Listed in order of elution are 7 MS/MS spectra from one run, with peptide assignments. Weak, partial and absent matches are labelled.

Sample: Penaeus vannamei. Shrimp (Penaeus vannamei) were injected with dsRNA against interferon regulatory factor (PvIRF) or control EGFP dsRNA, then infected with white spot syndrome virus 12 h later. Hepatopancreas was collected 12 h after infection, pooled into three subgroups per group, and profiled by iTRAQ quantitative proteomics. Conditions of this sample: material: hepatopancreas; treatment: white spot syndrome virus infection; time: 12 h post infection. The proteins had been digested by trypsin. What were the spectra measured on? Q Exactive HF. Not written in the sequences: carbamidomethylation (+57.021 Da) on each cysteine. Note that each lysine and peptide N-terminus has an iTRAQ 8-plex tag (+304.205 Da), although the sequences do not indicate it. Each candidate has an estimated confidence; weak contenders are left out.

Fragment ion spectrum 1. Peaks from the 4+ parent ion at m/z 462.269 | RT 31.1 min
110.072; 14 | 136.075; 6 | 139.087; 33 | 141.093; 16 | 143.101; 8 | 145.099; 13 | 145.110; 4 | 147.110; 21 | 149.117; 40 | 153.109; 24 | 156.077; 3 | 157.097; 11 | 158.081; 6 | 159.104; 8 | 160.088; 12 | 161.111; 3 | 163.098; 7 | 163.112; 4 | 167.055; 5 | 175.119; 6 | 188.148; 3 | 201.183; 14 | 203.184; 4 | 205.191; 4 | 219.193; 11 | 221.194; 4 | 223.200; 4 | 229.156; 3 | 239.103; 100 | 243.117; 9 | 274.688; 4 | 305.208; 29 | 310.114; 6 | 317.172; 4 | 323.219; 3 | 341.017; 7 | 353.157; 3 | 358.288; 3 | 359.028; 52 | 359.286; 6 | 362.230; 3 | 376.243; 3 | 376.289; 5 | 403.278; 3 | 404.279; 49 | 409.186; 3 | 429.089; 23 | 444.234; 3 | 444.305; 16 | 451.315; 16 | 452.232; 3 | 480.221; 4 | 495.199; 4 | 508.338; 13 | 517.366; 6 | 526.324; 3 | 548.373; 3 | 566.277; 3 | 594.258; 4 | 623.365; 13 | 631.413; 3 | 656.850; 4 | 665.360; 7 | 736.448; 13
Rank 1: VINAGDHVIN(+0.98)GK
Assignment confidence: very strong, 99%
Could also be: none
Modifications: deamidation on N10; Chemical formula: C67[13C]14H136N22[15N]2O24; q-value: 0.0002
Identified fragments: 451.315 y1; 508.338 y2; 623.365 y3; 736.448 y4; 665.360 y10 2+; 404.279 b1; 517.366 b2; 631.413 b3; 656.850 y10-NH3 2+; 376.289 a1; 110.072 imm. H

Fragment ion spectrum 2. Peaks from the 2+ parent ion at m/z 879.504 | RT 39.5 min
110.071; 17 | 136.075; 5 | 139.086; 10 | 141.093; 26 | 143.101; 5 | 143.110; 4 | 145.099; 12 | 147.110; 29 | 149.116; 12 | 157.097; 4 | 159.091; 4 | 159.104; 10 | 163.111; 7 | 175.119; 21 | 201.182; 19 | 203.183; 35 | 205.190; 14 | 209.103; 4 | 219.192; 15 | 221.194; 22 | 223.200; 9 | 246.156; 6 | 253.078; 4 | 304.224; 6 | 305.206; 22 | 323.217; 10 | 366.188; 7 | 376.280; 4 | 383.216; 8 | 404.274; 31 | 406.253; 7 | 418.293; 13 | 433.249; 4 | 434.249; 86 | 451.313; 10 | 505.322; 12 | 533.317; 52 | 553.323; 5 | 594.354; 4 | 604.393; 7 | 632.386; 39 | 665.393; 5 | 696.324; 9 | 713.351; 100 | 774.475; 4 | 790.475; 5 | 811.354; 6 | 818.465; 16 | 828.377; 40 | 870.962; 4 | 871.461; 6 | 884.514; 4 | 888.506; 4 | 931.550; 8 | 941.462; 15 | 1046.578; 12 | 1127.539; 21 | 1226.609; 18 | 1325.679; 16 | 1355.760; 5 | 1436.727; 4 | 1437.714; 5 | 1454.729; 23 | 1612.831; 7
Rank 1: not identified

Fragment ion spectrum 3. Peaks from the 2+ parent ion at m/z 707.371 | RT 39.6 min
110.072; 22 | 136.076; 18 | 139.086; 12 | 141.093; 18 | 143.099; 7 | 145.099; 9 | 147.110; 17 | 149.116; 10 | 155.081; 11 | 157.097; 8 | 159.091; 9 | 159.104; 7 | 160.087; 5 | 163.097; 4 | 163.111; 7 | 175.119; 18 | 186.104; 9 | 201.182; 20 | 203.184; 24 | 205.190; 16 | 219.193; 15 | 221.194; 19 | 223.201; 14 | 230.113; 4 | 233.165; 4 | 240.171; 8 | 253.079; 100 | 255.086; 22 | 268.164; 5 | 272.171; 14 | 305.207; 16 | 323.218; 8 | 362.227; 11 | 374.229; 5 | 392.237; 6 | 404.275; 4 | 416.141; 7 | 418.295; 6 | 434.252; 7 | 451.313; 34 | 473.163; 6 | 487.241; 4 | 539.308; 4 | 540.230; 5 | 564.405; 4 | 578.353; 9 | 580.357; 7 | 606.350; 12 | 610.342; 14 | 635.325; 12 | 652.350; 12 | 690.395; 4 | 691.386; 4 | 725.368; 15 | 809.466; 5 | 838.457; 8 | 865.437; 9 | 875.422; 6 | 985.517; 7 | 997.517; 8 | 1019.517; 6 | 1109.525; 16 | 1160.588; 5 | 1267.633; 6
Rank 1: unidentified

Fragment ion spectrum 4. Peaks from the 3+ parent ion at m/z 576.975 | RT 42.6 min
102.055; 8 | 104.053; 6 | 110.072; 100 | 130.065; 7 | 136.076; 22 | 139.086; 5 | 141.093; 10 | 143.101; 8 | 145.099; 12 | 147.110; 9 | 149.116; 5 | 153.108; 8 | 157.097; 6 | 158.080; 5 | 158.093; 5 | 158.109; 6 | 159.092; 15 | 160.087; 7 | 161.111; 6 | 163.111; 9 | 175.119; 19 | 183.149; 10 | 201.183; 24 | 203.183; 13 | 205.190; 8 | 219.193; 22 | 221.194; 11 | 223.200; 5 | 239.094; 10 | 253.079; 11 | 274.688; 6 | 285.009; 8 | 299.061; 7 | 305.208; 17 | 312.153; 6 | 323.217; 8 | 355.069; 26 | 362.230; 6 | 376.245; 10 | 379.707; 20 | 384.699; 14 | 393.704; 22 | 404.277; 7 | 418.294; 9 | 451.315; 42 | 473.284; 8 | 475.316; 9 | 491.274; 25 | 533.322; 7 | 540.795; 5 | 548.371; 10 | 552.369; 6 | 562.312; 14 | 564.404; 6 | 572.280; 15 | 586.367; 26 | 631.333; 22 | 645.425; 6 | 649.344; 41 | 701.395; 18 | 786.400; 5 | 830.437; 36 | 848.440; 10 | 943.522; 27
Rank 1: ADASHLEDLLNAR
Assignment confidence: very strong, 99%
Could also be: none
Modifications: only the fixed ones; Chemical formula: C66[13C]7H121N22[15N]O25; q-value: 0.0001; Specificity: one end was not made by the enzyme
Identified fragments: 175.119 y1; 473.284 y4; 586.367 y5; 701.395 y6; 830.437 y7; 943.522 y8; 540.795 y9 2+; 376.245 b1; 491.274 b2; 562.312 b3; 649.344 b4; 786.400 b5; 393.704 b5 2+; 572.280 b8 2+; 158.093 y1-NH3; 631.333 b4-H2O; 384.699 b5-H2O 2+; 102.055 imm. E; 110.072 imm. H

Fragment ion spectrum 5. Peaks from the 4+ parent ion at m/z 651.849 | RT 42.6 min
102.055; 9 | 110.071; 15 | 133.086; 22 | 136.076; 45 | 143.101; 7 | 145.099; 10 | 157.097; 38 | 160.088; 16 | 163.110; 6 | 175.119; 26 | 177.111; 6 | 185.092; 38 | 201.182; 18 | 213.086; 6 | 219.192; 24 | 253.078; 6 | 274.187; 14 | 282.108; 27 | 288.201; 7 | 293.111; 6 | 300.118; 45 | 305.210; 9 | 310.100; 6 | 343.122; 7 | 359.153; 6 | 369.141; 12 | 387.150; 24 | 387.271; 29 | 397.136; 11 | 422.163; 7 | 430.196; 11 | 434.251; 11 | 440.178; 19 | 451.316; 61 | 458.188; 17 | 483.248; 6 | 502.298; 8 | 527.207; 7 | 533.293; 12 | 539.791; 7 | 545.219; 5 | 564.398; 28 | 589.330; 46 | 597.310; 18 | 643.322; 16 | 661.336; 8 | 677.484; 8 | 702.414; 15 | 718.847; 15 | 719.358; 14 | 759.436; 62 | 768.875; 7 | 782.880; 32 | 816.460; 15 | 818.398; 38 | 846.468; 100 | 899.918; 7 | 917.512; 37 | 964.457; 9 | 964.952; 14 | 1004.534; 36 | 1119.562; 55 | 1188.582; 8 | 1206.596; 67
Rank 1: EYRPDLN(+0.98)QDQAYELLK
Assignment confidence: moderate, 80%
Could also be: EYRPDLNQ(+0.98)DQAYELLK - very weak, 15%
Identified fragments for the first candidate: 451.316 y1; 564.398 y2; 677.484 y3; 1004.534 y14 2+; 434.251 b1; 597.310 b2; 483.248 b5 2+; 539.791 b6 2+; 661.336 b8 2+; 718.847 b9 2+; 782.880 b10 2+; 818.398 b11 2+; 899.918 b12 2+; 964.457 b13 2+; 274.187 y2-NH3 2+; 102.055 imm. E; 136.076 imm. Y; 305.210 intact tag; 964.952 b13 2+ isotope

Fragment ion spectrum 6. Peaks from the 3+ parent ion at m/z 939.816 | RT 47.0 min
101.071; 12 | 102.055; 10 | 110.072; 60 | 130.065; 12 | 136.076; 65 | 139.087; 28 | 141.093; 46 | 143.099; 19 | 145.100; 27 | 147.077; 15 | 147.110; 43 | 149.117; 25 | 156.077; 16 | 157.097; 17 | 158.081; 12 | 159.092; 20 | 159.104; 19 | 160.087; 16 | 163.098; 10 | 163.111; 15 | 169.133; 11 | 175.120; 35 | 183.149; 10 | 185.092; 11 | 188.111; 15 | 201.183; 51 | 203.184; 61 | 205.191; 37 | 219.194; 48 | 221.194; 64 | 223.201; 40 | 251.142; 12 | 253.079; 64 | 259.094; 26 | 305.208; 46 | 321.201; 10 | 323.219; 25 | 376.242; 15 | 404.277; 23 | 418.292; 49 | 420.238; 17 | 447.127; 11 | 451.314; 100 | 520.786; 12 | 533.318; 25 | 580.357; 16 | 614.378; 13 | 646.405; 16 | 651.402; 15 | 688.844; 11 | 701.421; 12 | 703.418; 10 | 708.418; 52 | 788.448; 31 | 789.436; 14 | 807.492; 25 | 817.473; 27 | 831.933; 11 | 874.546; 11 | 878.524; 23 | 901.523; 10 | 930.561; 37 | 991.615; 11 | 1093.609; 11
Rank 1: LDLGNIN(+0.98)GNCGNDYLAVGAEK with an M+1 precursor
Assignment confidence: moderate, 75%
Could also be: LDLGNINGNCGN(+0.98)DYLAVGAEK with an M+1 precursor - very weak, 5%
Identified fragments for the first candidate: 451.314 y1; 580.357 y2; 651.402 y3; 708.418 y4; 807.492 y5; 878.524 y6; 991.615 y7; 418.292 b1; 533.318 b2; 646.405 b3; 703.418 b4; 817.473 b5; 930.561 b6; 447.127 internal N(+0.98)GNC; 102.055 imm. E; 136.076 imm. Y

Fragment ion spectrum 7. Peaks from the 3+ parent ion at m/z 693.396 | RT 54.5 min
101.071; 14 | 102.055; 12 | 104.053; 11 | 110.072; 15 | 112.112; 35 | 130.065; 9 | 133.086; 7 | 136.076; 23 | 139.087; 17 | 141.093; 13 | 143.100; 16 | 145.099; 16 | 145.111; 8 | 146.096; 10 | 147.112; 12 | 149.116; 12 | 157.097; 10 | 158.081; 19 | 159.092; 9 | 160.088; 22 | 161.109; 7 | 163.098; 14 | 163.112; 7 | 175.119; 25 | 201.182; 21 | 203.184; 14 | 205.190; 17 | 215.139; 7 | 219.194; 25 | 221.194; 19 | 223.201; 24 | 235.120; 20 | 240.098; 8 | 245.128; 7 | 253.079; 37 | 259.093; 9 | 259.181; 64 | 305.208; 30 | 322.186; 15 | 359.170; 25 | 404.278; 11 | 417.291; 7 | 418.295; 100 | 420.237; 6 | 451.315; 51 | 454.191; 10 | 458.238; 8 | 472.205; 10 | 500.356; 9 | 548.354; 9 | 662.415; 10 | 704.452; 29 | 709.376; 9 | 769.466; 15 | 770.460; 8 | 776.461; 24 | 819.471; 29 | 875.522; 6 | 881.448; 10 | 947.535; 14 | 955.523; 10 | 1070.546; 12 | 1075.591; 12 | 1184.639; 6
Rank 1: LPFNVQQQN(+0.98)GVLIFR
Assignment confidence: very strong, 99%
Could also be: none
Modifications: deamidation on N9; Chemical formula: C89[13C]7H152N25[15N]O25; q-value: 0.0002
Identified fragments: 175.119 y1; 322.186 y2; 548.354 y4; 704.452 y6; 819.471 y7; 947.535 y8; 1075.591 y9; 418.295 b1; 662.415 b3; 776.461 b4; 875.522 b5; 359.170 internal PFN; 458.238 internal PFNV; 101.071 imm. Q